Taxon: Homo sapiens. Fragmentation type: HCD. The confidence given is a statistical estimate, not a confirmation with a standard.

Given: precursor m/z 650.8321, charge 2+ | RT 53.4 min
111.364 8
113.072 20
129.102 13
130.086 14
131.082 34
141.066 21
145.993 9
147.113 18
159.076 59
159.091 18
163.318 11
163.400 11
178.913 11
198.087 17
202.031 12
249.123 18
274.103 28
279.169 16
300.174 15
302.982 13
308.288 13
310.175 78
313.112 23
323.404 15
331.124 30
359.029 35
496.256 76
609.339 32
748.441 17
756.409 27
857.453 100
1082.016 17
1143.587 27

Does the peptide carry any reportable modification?
Modifications to report: none.

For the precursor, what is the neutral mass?
M = (m/z − 1.00728) × 2 = 1299.650 Da.

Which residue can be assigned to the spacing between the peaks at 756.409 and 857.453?
The distance between the peaks is 101.044, which fits the residue mass of threonine (T), 101.048.

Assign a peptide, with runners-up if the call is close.
  GTGDITFLWYK 0.99

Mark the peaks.
ion	m/z
y1	147.113
y2	310.175
y3	496.256
y4	609.339
y5	756.409
y6	857.453
b2	159.076
b4	331.124
y1-H2O	129.102
y1-NH3	130.086
b2-H2O	141.066
b3-H2O	198.087
b4-H2O	313.112
a2	131.082
internal-TF	249.123
internal-TGD	274.103
immonium W	159.091

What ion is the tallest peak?
What appears at m/z 857.453 is y6, namely the last 6 residues (TFLWYK), charge 1+.

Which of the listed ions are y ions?
y1, y2, y3, y4, y5 and y6.

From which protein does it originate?
Fc receptor-like protein 1 (FCRL1, Q96LA6), residues 139 to 149.